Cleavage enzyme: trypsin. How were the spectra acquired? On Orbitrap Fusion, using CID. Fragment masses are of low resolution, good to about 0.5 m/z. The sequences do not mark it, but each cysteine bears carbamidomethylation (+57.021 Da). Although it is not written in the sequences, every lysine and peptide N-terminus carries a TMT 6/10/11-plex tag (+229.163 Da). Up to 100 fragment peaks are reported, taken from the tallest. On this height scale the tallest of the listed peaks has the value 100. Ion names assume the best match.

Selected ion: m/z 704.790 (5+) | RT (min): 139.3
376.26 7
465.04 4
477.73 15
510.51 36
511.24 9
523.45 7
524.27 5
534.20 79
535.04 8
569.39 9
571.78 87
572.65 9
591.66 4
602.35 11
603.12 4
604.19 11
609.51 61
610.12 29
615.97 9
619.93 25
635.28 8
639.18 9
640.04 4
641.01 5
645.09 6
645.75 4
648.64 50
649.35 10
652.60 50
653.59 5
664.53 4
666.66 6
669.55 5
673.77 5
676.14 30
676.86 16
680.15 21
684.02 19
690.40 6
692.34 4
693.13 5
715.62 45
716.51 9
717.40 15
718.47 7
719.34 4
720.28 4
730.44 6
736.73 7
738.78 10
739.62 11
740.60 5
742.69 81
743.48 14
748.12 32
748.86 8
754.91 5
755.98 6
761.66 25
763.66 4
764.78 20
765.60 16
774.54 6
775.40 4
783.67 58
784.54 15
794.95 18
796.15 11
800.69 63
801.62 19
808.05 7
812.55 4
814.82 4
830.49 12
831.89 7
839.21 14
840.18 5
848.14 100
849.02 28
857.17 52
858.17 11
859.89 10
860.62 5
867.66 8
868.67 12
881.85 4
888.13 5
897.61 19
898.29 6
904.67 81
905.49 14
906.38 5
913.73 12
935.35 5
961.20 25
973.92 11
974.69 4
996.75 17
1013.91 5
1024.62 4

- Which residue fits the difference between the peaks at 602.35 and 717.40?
  Observed difference: 115.05. Matching residue: aspartate (D). Residue mass: 115.03.

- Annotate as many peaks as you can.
  y6 at 602.35; y7 +D at 717.40; y8 +I at 830.49; y11²⁺ +GHI at 569.39; y12²⁺ +T at 619.93; y13²⁺ +G at 648.64; y14²⁺ +A at 684.02; y15²⁺ +Q at 748.12; y16²⁺ +A at 783.67; y17²⁺ +E at 848.14; y18²⁺ +L at 904.67; y19²⁺ +L at 961.20; y20²⁺ +A at 996.75; b8²⁺ at 680.15; b9²⁺ +A at 715.62; b11²⁺ +VA at 800.69; b12²⁺ +L at 857.17; b13²⁺ +L at 913.73; y7 M+1 at 718.47

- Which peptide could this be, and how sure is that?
  1. KDLLPSDMAVALLEAQAGTGHIIDPATSAR (very likely, 95%)

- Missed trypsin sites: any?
  1, namely after K1.

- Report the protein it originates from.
  Plectin (PLEC, Q15149), residues 3183 to 3212.

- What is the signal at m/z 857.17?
  What appears at m/z 857.17 is b12²⁺, namely the first 12 residues (KDLLPSDMAVAL), charge 2+.

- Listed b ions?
  b8, b9, b11, b12 and b13.